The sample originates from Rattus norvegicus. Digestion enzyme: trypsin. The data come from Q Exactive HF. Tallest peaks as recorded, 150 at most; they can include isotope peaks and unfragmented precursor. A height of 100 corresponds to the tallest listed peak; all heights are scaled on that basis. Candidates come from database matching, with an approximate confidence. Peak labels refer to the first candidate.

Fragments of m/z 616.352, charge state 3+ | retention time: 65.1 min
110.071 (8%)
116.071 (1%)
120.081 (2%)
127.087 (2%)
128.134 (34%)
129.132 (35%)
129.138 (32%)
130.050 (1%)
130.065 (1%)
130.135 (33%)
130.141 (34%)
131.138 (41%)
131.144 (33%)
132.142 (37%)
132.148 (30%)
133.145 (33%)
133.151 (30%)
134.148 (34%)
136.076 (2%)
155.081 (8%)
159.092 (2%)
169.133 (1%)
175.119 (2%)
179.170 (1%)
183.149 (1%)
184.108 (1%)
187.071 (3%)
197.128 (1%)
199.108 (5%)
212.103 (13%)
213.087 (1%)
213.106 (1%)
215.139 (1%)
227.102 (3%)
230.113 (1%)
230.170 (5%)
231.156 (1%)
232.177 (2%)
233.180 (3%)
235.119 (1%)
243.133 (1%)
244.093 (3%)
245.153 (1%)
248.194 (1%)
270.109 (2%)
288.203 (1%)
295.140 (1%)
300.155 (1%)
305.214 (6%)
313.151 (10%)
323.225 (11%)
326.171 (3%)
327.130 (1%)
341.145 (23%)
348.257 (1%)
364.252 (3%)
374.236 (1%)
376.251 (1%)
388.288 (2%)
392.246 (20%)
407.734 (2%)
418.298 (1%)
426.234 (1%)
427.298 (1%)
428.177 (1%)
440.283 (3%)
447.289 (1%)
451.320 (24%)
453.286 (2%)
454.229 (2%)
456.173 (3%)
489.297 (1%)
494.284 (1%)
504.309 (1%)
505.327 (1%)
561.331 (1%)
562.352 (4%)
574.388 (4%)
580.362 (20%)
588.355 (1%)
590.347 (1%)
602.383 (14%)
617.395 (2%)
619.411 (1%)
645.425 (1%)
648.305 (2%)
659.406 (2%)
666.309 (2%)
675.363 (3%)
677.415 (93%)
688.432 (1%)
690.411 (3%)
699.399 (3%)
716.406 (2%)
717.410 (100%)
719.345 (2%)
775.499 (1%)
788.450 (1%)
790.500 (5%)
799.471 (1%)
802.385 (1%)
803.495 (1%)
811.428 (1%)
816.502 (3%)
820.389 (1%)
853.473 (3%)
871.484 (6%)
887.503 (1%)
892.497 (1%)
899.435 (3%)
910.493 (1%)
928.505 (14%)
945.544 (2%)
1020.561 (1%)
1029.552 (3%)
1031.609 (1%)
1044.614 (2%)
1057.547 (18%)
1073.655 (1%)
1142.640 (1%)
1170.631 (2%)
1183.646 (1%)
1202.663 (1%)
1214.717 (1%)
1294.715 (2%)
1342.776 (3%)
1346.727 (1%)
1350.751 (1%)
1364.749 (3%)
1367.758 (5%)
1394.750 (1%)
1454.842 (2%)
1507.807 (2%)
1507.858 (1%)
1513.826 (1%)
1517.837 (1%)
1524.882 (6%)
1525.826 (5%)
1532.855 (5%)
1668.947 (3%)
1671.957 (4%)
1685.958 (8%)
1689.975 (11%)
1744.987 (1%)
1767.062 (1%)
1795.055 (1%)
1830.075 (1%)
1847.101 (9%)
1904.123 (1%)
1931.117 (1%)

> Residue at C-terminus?
Lysine, K.

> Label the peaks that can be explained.
- 451.320: y1
- 580.362: y2
- 677.415: y3
- 790.500: y4
- 392.246: b1
- 489.297: b2
- 602.383: b3
- 717.410: b4
- 871.484: b6
- 928.505: b7
- 1057.547: b8
- 1170.631: b9
- 562.352: y2-18
- 659.406: y3-18
- 699.399: b4-18
- 853.473: b6-18
- 910.493: b7-18
- 364.252: a1
- 574.388: a3
- 1029.552: a8
- 1142.640: a9
- 127.087: int PG-28
- 155.081: int PG
- 187.071: int GE
- 199.108: int PE-28
- 212.103: int PGG
- 213.087: int DP
- 215.139: int EL-28
- 227.102: int PE
- 243.133: int EL
- 244.093: int GGE
- 270.109: int DPG
- 300.155: int GEL
- 326.171: int PLD
- 327.130: int DPGG
- 341.145: int PGGE
- 454.229: int PGGEL
- 305.214: tag ion
- 128.134: reporter
- 129.132: reporter
- 129.138: reporter
- 130.135: reporter
- 130.141: reporter
- 131.138: reporter
- 131.144: reporter
- 132.142: reporter
- 132.148: reporter
- 133.145: reporter
- 133.151: reporter
- 134.148: reporter
- 213.106: int PGG M+1

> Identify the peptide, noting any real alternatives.
(+304.21)-SPLDPGGELPEK(+304.21) (prob. 0.99)